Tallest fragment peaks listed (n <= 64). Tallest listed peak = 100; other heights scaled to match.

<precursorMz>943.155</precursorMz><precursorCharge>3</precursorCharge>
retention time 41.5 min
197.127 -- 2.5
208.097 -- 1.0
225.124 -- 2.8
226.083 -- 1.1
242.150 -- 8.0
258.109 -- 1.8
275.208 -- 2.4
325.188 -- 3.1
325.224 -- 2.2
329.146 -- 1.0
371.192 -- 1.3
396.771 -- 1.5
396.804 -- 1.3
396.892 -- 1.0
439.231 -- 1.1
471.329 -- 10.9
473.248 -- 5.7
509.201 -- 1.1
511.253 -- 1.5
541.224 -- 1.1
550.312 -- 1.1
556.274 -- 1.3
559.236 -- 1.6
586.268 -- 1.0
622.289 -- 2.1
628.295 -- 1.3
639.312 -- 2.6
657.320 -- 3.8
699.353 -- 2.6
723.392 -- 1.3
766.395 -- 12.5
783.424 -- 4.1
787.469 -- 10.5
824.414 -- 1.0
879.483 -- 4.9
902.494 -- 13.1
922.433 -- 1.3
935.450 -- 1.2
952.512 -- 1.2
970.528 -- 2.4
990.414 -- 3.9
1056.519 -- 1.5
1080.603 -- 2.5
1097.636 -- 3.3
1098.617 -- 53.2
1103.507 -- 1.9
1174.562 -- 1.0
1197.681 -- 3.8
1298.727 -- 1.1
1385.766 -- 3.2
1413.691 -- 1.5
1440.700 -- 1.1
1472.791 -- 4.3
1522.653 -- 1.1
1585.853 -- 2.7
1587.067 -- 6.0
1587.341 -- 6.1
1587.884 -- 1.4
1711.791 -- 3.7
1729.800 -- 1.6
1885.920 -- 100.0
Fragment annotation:
275.21 y2
471.33 y4
787.47 y7
902.49 y8
1098.62 y10
1197.68 y11
1298.73 y12
1385.77 y13
1472.79 y14
242.15 b2
371.19 b3
556.27 b5
657.32 b6
1080.60 y10-18
225.12 b2-17
639.31 b6-18
325.19 PVQ internal
325.22 PVK internal
439.23 PVQN internal
586.27 PVQNM[Oxidation] internal
628.30 PVN[Deamidated]STQ internal
699.35 PVQNM[Oxidation]L internal
Possible peptides: {"IQENATPVQNM[Oxidation]LSSTVPVN[Deamidated]STQPVKK": "medium", "IQENATP[Oxidation]VQNMLSSTVPVN[Deamidated]STQPVKK": "very low"}
Organism: Schistosoma mansoni

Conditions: Sample source (organism): Schistosoma mansoni. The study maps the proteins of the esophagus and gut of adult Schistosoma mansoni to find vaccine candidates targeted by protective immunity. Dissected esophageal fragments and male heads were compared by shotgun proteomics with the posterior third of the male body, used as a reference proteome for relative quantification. Experimental condition: material: esophageal fragment; time: adult, 45 days after mouse infection. Peptides were generated by digestion with trypsin.